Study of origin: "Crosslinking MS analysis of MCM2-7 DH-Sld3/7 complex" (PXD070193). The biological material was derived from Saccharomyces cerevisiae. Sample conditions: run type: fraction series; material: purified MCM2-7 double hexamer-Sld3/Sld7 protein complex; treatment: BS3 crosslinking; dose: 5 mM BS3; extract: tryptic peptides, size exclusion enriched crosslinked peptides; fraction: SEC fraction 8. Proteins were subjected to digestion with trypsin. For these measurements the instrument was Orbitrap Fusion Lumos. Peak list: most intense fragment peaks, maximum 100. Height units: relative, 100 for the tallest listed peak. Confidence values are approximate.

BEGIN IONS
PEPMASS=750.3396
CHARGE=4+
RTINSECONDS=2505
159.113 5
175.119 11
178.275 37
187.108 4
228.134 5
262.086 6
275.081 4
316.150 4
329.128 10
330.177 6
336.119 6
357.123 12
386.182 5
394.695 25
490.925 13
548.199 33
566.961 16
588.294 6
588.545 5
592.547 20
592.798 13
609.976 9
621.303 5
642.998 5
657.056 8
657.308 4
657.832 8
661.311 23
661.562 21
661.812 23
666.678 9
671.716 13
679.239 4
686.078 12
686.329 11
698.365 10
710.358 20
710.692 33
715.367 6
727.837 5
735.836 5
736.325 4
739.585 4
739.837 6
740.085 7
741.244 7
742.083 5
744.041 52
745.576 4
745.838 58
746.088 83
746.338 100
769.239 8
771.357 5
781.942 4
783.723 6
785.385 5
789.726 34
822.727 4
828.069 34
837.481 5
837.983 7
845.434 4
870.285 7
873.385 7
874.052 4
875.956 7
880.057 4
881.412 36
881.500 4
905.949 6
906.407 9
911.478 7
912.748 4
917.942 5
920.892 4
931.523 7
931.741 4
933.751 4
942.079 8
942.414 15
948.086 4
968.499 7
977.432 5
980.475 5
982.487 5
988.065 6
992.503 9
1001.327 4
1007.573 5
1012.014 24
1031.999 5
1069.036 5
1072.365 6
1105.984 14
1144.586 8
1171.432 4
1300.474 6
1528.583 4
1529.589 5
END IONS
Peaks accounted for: 175.12 y1, 394.70 y6(2+), 657.83 y11(2+), 490.93 y12(3+), 566.96 y14(3+), 609.98 y15(3+), 643.00 y16(3+), 666.68 y17(3+), 710.36 y18(3+), 744.04 y19(3+), 789.73 y20(3+), 828.07 y21(3+), 881.41 y22(3+), 661.31 y22(4+), 686.08 y23(4+), 357.12 b3, 769.24 b6, 870.29 b7, 1001.33 b8, 1072.37 b9, 1171.43 b10, 1300.47 b11, 1528.58 b13, 920.89 b16(2+), 977.43 b17(2+), 1105.98 b19(2+), 942.08 b24(3+), 771.36 y6-NH3, 386.18 y6-NH3(2+), 905.95 y15-NH3(2+), 329.13 a3, 741.24 a6, 745.84 prec-H2O(4+), 746.09 prec-NH3(4+), 661.56 y22(4+) M+1, 661.81 y22(4+) M+2, 686.33 y23(4+) M+1, 710.69 y18(3+) M+1, 746.34 prec-NH3(4+) M+1, 942.41 b24(3+) M+1, 1529.59 b13 M+1
Putative IDs:
1. C(+57.02)N(-17.03)VC(+57.02)DHTMAVEIDRGVIQEPARC(+57.02)ER | 35%